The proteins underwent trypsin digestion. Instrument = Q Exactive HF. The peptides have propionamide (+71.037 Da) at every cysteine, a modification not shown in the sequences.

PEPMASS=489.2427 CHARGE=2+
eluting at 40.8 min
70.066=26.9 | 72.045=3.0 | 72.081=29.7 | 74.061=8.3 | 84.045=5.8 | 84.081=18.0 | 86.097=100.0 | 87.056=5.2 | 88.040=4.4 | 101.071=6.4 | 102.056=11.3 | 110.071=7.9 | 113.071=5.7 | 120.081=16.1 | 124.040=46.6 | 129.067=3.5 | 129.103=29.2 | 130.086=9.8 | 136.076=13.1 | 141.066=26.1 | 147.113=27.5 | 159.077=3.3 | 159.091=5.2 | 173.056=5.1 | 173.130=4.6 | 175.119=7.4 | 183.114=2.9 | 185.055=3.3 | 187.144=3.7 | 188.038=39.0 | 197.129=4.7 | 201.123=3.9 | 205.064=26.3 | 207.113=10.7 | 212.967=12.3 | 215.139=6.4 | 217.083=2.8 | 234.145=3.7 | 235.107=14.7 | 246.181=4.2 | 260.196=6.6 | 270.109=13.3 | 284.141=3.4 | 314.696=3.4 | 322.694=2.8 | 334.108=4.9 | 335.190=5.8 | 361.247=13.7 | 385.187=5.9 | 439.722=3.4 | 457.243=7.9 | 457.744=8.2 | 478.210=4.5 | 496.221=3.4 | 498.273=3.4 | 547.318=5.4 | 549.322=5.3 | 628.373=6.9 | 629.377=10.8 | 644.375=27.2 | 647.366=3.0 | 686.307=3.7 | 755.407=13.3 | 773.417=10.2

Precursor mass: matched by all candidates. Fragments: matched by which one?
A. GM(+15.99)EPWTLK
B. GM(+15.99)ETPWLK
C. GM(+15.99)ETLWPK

Final answer: A, GM(+15.99)EPWTLK.

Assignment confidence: 0.99
Labelled peaks: 70.066 (imm. P) | 74.061 (imm. T) | 84.045 (imm. E-H2O) | 84.081 (imm. K-NH3) | 86.097 (imm. L/I) | 102.056 (imm. E) | 129.103 (y1-H2O) | 130.086 (y1-NH3) | 141.066 (b2-CH4SO) | 147.113 (y1) | 159.091 (imm. W) | 205.064 (b2) | 260.196 (y2) | 270.109 (b3-CH4SO) | 322.694 (y5++) | 334.108 (b3) | 361.247 (y3) | 385.187 (internal-PWT) | 457.243 (prec-CH4SO++) | 457.744 (prec-CH4SO++ isotope) | 498.273 (internal-PWTL) | 547.318 (y4) | 644.375 (y5) | 755.407 (y6-H2O) | 773.417 (y6)